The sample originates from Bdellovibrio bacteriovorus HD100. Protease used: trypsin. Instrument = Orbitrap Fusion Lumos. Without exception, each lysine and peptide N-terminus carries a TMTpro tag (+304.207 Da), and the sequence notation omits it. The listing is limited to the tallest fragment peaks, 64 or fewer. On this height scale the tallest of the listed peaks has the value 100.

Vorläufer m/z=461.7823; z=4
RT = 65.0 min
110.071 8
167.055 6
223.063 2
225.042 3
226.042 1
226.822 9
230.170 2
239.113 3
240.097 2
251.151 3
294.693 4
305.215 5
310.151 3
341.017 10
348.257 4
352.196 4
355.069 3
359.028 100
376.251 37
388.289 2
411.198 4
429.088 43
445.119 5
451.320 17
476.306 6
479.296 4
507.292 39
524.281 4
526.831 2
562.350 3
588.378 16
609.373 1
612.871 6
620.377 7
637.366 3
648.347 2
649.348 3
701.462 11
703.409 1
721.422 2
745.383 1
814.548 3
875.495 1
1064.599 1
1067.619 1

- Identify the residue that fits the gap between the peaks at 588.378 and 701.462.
  The peaks are 113.084 apart, matching leucine or isoleucine (L/I) with residue mass 113.084.

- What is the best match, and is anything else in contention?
  AMITATHLLHK
Confidence: confident, 99%
Also possible: none close

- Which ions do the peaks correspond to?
  451.32 [y1], 588.38 [y2], 294.69 [y2^2+], 701.46 [y3], 814.55 [y4], 476.31 [y5^2+], 526.83 [y6^2+], 562.35 [y7^2+], 612.87 [y8^2+], 376.25 [b1], 507.29 [b2], 620.38 [b3], 721.42 [b4], 703.41 [b4-H2O], 875.50 [b6-H2O], 348.26 [a1], 479.30 [a2], 239.11 [int(TH)], 251.15 [int(HL)], 310.15 [int(ATH)], 352.20 [int(THL)], 411.20 [int(TATH)], 110.07 [immonium H], 305.22 [cleaved tag]

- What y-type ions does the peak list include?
  y1, y2, y3, y4, y5, y6, y7 and y8.

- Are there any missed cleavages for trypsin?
  There are none.

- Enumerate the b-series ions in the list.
  b1, b2, b3 and b4.